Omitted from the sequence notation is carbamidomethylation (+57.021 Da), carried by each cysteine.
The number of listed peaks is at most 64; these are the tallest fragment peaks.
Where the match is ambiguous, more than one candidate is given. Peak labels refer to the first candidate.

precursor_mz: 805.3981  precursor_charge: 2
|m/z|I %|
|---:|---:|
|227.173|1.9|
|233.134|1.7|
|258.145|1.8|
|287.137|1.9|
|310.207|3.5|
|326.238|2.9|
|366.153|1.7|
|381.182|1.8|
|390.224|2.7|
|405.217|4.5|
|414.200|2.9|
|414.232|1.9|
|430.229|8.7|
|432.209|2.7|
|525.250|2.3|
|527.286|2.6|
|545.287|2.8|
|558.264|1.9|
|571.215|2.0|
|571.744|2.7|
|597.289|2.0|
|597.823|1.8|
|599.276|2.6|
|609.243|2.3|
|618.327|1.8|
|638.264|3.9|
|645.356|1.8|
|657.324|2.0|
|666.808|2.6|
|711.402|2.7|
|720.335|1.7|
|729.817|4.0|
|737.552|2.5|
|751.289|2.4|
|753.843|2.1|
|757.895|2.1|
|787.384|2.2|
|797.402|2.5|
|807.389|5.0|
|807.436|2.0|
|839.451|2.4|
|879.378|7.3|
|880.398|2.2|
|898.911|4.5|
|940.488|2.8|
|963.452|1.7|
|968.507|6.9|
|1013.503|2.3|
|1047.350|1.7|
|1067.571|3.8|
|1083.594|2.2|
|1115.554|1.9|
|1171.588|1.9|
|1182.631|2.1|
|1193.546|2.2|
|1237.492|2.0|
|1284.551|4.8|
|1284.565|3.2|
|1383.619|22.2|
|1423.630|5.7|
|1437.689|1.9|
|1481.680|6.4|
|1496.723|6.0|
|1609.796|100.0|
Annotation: no ion series assigned
Peptide matches: not identified
Observed mass: 1608.782 Da

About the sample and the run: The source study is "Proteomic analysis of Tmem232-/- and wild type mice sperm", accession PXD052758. The sample under study is from Mus musculus. Recorded for this sample: material: sperm from caudal epididymis; time: 8 weeks old; multiplexed genotypes: Tmem232 knockout and wild type. Digestion protease: trypsin. Analysis was carried out on timsTOF Pro. Processing: isotope clusters collapsed and converted to charge 1; other peaks left as measured.